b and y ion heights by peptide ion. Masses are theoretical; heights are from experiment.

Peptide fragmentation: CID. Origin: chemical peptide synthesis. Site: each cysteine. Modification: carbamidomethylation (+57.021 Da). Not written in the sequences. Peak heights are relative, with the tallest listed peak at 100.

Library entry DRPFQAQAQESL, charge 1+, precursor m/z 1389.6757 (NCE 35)
1042.506 2 b9
1118.548 3 y10
1171.549 13 b10
1258.581 4 b11
1274.649 100 y11

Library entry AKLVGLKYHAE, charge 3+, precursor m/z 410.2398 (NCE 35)
148.060 8 y1
157.115 1 b3^2
200.139 8 b2
219.098 11 y2
313.223 9 b3
324.161 5 y5^2
356.156 5 y3
380.703 14 y6^2
458.748 12 y8^2
469.313 3 b5
505.811 29 b9^2
515.290 100 y9^2
519.220 11 y4
541.329 24 b10^2
579.338 25 y10^2
582.397 6 b6
647.315 5 y5
817.420 10 y7

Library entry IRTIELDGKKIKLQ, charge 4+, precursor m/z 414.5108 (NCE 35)
186.124 2 b3^2
242.666 3 b4^2
251.173 2 y4^2
253.181 4 y6^3
260.160 1 y2
270.192 5 b2
272.188 3 y7^3
307.187 10 b5^2
310.531 2 y8^3
315.221 3 y5^2
342.870 3 b9^3
348.225 29 y9^3
363.729 5 b6^2
371.240 10 b3
379.268 3 y6^2
385.568 25 b10^3
388.255 4 y3
391.240 4 y10^3
407.779 7 y7^2
428.934 2 y11^3
462.617 3 y12^3
465.293 43 y8^2
465.961 6 b12^3
484.324 19 b4
501.340 5 y4
503.656 6 b13^3
513.801 4 b9^2
514.651 14 y13^3
521.835 100 y9^2
577.848 24 b10^2
586.356 95 y10^2
613.367 16 b5
629.434 2 y5